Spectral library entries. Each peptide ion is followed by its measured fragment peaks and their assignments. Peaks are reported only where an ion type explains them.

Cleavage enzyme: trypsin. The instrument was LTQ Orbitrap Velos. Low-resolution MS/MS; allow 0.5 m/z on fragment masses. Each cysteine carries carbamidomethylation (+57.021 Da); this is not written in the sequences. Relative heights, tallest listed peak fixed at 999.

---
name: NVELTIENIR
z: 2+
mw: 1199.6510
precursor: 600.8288
mz_array: [987.50, 745.41, 531.32, 591.53, 858.46, 644.37, 557.35, 456.27, 652.37, 343.15, 670.42, 746.56, 799.34, 402.29, 214.08, 988.45, 532.46]
intensity_array: [999, 764, 544, 543, 483, 423, 325, 313, 277, 247, 222, 217, 192, 187, 175, 164, 158]
annotation: ["y8", "y6", "y4", "parent-H2O²⁺", "y7", "y5", "b5", "b4", "b6-H2O", "b3", "b6", "y6+i", "b7", "y3", "b2", "y8+i", "y4+i"]
Confidence: 0.99

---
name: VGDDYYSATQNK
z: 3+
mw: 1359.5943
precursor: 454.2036
mz_array: [550.29, 436.14, 427.41, 490.32, 713.28, 324.84, 389.46, 487.00, 561.38, 648.39, 357.25, 551.34, 406.37]
intensity_array: [999, 875, 782, 583, 470, 392, 384, 344, 338, 336, 320, 236, 185]
annotation: ["b5", "b8²⁺", "b8-H2O²⁺", "y4", "b6", "y6²⁺", "y3", "b9²⁺", "y5", "y6", "b6²⁺", "b5+i", "y7²⁺"]
Confidence: 0.99

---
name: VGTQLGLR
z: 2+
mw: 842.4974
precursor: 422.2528
mz_array: [413.24, 499.28, 335.27, 345.29, 458.34, 500.23, 386.32, 288.26, 586.33, 175.24, 744.38, 538.36, 687.38, 481.36]
intensity_array: [999, 151, 134, 85, 62, 59, 46, 34, 33, 32, 29, 27, 25, 24]
annotation: ["parent-H2O²⁺", "b5", "y6-H2O²⁺", "y3", "y4", "b5+i", "b4", "y2", "y5", "y1", "y7", "b6-H2O", "y6", "b5-H2O"]
Confidence: 0.99